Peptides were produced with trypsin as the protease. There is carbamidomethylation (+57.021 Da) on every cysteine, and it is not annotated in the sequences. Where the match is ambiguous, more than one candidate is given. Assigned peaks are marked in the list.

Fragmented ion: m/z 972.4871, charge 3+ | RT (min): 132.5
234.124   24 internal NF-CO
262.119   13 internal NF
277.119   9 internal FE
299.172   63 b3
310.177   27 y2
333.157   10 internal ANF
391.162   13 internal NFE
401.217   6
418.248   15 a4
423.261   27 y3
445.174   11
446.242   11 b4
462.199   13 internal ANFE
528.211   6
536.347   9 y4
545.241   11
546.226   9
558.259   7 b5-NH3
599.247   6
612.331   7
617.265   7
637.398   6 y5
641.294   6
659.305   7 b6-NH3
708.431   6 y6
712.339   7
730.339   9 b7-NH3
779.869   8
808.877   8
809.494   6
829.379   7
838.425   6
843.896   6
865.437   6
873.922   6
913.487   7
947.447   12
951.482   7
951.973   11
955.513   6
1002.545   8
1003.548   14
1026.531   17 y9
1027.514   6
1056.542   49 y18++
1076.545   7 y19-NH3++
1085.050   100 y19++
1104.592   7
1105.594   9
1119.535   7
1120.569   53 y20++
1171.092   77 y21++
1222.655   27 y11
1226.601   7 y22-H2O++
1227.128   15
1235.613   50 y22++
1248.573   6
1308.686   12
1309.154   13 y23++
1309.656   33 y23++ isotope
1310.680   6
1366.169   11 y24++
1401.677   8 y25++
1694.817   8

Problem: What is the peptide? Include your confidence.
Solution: IANFETAGPLCYRAEPVGCTATILYK
ID confidence: very strong

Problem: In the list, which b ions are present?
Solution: b3 and b4.

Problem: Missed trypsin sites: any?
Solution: Missed sites: 1, after R13.

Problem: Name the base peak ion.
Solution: m/z 1085.050 corresponds to y19++, i.e. the last 19 residues (GPLCYRAEPVGCTATILYK), charge 2+.

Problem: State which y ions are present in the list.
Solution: y2, y3, y4, y5, y6, y9, y11, y18, y19, y20, y21, y22, y23, y24 and y25.